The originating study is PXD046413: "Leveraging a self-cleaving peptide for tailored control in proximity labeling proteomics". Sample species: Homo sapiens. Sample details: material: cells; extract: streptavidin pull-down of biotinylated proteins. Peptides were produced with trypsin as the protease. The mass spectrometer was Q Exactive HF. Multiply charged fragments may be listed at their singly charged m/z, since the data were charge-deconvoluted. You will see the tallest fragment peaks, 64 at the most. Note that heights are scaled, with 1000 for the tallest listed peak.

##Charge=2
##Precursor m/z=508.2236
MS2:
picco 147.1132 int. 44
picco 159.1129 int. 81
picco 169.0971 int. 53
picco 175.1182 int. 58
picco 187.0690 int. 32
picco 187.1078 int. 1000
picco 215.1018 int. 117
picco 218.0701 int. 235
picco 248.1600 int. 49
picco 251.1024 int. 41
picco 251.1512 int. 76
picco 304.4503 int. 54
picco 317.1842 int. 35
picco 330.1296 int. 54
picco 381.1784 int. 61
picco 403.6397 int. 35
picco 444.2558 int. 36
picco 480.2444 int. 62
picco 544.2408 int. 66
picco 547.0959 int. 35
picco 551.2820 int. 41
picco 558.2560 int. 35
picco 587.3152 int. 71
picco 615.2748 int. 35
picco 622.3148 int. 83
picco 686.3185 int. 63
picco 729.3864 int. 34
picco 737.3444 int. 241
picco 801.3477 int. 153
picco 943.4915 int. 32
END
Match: DVDAAYM[Oxidation]SK
Chance of being right: 95%
Other candidates: DVDGAYM[Oxidation]TK - 5%
Elemental formula: C42H66N10O17S; Bonds covered: 6 of 8; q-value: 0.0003; Protein: Keratin, type II cytoskeletal 7 (KRT7, P08729); Protein's organism: Homo sapiens; Neutral mass: 1014.433 Da
Marked peaks (top candidate): 147.1132 is y1+, 187.0690 is int DA, 187.1078 is a2+, 215.1018 is b2+, 317.1842 is y3-CH4SO+, 330.1296 is b3+, 381.1784 is y3+, 480.2444 is y4-CH4SO+, 544.2408 is y4+, 551.2820 is y5-CH4SO+, 615.2748 is y5+, 622.3148 is y6-CH4SO+, 686.3185 is y6+, 737.3444 is y7-CH4SO+, 801.3477 is y7+